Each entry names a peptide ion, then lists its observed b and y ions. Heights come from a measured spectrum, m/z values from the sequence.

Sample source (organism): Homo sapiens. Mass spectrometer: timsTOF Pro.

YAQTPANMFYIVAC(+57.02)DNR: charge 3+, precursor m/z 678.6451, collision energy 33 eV
289.162   999 (y2), 404.189   327 (y3), 464.214   514 (b4), 564.219   610 (y4), 632.304   418 (b6), 635.257   903 (y5), 734.325   339 (y6), 746.347   271 (b7)
847.409   587 (y7), 877.387   390 (b8), 1010.472   576 (y8), 1024.456   344 (b9), 1157.541   559 (y9), 1187.519   875 (b10)

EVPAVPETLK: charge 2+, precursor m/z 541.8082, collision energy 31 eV
326.171   103 (b3), 490.287   49 (y4), 587.340   999 (y5), 593.329   145 (b6), 686.408   384 (y6), 757.445   441 (y7), 854.498   243 (y8)

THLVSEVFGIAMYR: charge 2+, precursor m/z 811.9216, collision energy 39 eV
239.114   307 (b2), 338.182   479 (y2), 352.198   359 (b3), 451.266   281 (b4), 469.223   395 (y3), 538.298   489 (b5), 540.260   999 (y4), 653.344   791 (y5)
667.341   390 (b6), 710.365   515 (y6), 766.409   614 (b7), 857.434   395 (y7), 913.478   525 (b8), 1083.583   437 (b10), 1085.545   229 (y9), 1154.620   359 (b11)
1172.577   442 (y10), 1271.645   245 (y11), 1384.729   224 (y12)